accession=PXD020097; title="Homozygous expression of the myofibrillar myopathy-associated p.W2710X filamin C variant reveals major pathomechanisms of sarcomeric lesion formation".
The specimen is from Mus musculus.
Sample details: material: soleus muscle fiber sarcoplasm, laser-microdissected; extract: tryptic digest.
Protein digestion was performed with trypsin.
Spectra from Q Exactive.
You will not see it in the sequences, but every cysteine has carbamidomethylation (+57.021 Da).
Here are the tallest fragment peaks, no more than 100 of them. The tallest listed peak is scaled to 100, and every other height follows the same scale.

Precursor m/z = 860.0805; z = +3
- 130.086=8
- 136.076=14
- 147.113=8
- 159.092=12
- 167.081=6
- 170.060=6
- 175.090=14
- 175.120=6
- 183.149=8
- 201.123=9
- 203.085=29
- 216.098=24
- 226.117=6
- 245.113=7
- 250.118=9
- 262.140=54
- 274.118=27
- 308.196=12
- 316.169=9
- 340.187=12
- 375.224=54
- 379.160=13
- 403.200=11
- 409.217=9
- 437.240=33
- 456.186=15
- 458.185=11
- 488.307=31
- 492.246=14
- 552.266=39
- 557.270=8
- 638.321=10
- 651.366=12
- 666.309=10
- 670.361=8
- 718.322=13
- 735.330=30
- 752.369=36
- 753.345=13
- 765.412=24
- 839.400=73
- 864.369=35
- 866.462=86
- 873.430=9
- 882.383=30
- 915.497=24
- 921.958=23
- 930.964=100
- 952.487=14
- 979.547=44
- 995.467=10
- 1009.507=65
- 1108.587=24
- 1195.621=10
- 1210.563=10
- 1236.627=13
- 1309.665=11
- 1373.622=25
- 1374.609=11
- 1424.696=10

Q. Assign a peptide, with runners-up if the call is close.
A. AMLSWEPPLEDGGSEITNYIIDK, probability 99%

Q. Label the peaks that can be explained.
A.
| m/z | ion |
|---|---|
| 930.964 | y17++ |
| 866.462 | y7 |
| 375.224 | y3 |
| 262.140 | y2 |
| 979.547 | y8 |
| 552.266 | int(PPLED) |
| 437.240 | int(EPPL) |
| 488.307 | y4 |
| 203.085 | b2 |
| 274.118 | int(SW) |
| 765.412 | y6 |
| 1108.587 | y9 |
| 216.098 | int(TN) |
| 921.958 | y17-H2O++ |
| 175.090 | a2 |
| 136.076 | Y immonium |
| 492.246 | int(ITNY) |
| 379.160 | int(TNY) |
| 718.322 | b6 |
| 340.187 | int(PLE) |
| 308.196 | int(PPL) |
| 159.092 | W immonium |
| 651.366 | y5 |
| 403.200 | b4 |
| 1309.665 | y12 |
| 1195.621 | y10 |
| 1424.696 | y13 |
| 873.430 | y16-H2O++ |
| 201.123 | int(LS) |
| 316.169 | b3 |
| 147.113 | y1 |
| 130.086 | y1-NH3 |
| 245.113 | y2-NH3 |

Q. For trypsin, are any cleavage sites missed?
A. Missed sites: 0.

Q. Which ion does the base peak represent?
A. At m/z 930.964 the ion is y17++, which denotes the last 17 residues (PPLEDGGSEITNYIIDK), charge 2+.

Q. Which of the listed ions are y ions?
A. y1, y2, y3, y4, y5, y6, y7, y8, y9, y10, y12, y13 and y17.